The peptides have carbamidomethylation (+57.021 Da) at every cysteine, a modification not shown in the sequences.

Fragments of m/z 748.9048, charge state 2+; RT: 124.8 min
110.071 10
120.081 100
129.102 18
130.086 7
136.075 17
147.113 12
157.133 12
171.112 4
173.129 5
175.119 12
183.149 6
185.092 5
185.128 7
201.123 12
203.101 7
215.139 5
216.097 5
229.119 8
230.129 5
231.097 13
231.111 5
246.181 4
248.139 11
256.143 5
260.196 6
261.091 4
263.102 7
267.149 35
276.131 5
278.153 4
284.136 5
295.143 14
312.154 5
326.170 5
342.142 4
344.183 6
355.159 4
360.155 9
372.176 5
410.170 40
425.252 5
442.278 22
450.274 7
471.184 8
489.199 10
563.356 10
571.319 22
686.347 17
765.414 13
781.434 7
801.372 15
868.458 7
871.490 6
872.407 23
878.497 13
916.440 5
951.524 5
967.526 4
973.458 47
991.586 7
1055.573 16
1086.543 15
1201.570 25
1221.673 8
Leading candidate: QFTELLSDIGFVK
Assignment confidence: 99%
Mods: none
Elemental formula: C70H109N15O21
Calculated mass: 1495.7922 Da
Share of listed intensity explained: 34%
Bonds covered: 8 of 12
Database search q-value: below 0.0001
Source protein: Putative ATP-dependent RNA helicase DHX57 (Dhx57, Q6P5D3)
Protein's organism: Mus musculus
Peak labels:
ion	m/z
Imm-F	120.081
y1-H2O+	129.102
b10-H2O+	1086.543
y8+	878.497
y7+	765.414
y1+	147.113
a2+	248.139
b4-NH3+	489.199
y5+	563.356
b3-NH3+	360.155
y11+	1221.673
y1-NH3+	130.086
y9+	991.586
y4+	450.274
internal TEL	344.183
internal TEL-H2O	326.170
b2+	276.131
b8-H2O+	916.440
y2+	246.181

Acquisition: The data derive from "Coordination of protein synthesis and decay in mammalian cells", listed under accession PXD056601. Source organism: Mus musculus. Proteolytic enzyme: trypsin. Instrument used: Orbitrap Exploris 480. Fragmentation used: HCD.